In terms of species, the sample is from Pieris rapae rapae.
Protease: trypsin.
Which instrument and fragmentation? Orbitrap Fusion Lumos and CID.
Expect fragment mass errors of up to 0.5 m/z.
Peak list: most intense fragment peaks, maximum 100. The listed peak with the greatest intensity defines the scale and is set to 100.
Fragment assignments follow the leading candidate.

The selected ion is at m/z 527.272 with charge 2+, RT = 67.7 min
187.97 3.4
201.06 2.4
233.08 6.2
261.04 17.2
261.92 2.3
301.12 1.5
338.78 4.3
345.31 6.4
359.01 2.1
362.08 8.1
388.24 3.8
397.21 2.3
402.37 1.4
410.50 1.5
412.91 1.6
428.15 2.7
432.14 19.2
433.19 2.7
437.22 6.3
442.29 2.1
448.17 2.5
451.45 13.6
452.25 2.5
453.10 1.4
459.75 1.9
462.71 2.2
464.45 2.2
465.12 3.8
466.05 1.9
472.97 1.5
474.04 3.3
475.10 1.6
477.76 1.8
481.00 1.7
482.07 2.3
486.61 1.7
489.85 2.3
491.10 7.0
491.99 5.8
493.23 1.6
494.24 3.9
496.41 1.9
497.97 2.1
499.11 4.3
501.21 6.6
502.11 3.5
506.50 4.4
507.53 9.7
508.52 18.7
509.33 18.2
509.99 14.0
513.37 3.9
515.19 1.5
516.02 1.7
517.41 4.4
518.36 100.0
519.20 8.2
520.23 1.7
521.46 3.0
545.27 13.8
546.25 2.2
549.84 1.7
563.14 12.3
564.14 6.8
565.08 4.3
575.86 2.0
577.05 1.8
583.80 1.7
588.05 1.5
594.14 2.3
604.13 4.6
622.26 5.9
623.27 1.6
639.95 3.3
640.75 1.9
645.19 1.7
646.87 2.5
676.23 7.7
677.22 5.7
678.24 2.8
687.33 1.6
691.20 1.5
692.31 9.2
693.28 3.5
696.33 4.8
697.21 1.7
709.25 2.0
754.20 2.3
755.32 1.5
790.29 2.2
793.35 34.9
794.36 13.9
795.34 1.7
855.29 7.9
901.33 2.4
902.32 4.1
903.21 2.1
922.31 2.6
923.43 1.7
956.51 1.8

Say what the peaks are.
y3 +VAR = 345.31 | y4 +S = 432.14 | y5 +L = 545.27 | y6 +F = 692.31 | y7 +T = 793.35 | b2 +ME = 261.04 | b3 +T = 362.08 | b5 +FL = 622.26 | b4-H2O = 491.10 | b5-H2O = 604.13 | b7-H2O = 790.29 | a2 = 233.08 | precursor-H2O^2+ = 518.36 | y4 iso1 = 433.19 | y5 iso1 = 546.25 | b5 iso1 = 623.27 | y6 iso1 = 693.28 | y7 iso1 = 794.36

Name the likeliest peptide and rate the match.
METFLSVAR
P(correct): 99%